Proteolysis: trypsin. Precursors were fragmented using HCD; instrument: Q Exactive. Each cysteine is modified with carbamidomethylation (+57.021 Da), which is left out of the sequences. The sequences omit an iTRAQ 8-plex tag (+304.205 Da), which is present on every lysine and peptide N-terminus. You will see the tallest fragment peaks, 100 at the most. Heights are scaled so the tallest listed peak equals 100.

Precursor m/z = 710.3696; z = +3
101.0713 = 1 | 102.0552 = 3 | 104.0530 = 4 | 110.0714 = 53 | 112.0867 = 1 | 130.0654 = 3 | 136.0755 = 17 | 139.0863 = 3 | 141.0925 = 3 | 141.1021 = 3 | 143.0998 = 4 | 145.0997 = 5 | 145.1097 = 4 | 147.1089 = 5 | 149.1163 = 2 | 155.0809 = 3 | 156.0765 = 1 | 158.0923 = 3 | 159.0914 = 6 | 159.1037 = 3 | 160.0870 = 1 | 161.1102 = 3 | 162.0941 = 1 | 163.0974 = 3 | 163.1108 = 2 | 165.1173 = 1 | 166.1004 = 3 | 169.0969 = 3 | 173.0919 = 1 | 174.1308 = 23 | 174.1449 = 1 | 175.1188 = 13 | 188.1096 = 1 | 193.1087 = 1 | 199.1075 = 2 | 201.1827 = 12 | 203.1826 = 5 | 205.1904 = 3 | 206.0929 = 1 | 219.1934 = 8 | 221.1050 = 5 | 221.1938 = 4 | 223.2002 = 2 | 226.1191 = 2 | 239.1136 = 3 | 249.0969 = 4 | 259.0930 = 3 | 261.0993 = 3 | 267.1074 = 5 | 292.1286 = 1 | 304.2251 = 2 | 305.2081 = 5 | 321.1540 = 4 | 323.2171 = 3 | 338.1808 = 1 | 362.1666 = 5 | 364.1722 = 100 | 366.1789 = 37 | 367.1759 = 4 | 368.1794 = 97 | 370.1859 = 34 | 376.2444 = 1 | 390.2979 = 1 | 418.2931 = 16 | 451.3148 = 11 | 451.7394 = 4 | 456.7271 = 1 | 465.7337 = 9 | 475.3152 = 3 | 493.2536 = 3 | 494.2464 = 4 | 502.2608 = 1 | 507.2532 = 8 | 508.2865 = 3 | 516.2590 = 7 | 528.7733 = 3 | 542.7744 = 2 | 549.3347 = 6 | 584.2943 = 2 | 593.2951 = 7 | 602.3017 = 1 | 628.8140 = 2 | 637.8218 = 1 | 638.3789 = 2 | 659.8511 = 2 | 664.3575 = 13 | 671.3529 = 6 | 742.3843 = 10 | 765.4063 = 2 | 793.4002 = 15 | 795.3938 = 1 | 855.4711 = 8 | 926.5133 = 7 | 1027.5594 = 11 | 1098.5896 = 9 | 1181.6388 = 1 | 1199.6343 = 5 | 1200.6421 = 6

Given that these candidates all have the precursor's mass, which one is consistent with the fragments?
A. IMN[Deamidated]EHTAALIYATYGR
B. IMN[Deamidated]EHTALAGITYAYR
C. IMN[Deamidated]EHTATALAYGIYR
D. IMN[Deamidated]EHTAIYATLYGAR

The answer is C. Count of matched b and y ions: 10 for A, 11 for B, 18 for C and 10 for D.

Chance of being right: 0.99
Marked peaks: {"102.06": "immonium E", "104.05": "immonium M", "110.07": "immonium H", "112.09": "immonium R-NH3", "136.08": "immonium Y", "158.09": "y1-NH3", "175.12": "y1", "292.13": "int(AYG)", "321.15": "y2-NH3", "338.18": "y2", "390.30": "a1", "418.29": "b1", "456.73": "b5-H2O++", "465.73": "b5++", "507.25": "b6-H2O++", "508.29": "y4", "516.26": "b6++", "542.77": "b7-H2O++", "549.33": "b2", "593.30": "b8-H2O++", "602.30": "b8++", "628.81": "b9-H2O++", "637.82": "b9++", "659.85": "y12-H2O++", "664.36": "b3", "671.35": "y5", "742.38": "y6", "765.41": "a4", "793.40": "b4", "855.47": "y7", "926.51": "y8", "1027.56": "y9", "1098.59": "y10", "1181.64": "y11-H2O", "1199.63": "y11", "1200.64": "y11 isotope"}